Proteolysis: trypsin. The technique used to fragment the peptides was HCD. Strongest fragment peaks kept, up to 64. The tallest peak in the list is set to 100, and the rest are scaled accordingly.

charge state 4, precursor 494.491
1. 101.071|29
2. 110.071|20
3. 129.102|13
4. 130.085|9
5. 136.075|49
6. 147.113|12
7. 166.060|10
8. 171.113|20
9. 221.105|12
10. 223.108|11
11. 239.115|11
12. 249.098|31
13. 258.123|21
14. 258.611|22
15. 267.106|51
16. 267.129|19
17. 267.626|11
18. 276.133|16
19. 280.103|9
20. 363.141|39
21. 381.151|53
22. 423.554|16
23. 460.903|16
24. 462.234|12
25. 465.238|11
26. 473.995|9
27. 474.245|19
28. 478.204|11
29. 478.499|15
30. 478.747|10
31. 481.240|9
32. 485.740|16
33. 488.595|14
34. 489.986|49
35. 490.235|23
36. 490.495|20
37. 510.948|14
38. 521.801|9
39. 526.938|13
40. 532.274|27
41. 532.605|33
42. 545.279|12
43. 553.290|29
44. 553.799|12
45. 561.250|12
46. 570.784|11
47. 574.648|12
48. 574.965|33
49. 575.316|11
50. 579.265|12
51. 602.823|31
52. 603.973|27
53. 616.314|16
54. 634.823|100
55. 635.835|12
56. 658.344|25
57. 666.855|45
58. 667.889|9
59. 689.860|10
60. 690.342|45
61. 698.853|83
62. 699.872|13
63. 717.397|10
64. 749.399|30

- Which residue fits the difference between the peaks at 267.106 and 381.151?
  The gap amounts to 114.045; the matching residue is asparagine (N) at residue mass 114.043.

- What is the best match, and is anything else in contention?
  EHNPTQYEERM(ox)RIQK - 99%

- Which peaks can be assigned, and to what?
  634.823: y9^2, 698.853: y10^2, 381.151: b3, 267.106: b2, 489.986: precursor-H2O^4, 136.075: immonium Y, 690.342: y10-NH3^2, 666.855: y10-CH4SO^2, 363.141: b3-H2O, 532.605: y12^3 13C, 602.823: y9-CH4SO^2, 249.098: b2-H2O, 553.290: y8^2, 101.071: immonium Q, 532.274: y12^3, 490.235: precursor-NH3^4, 110.071: immonium H, 423.554: y9^3, 129.102: y1-H2O, 462.234: y14^4, 147.113: y1, 561.250: b5-H2O, 239.115: a2, 478.204: b4, 689.860: y10-H2O^2, 130.085: y1-NH3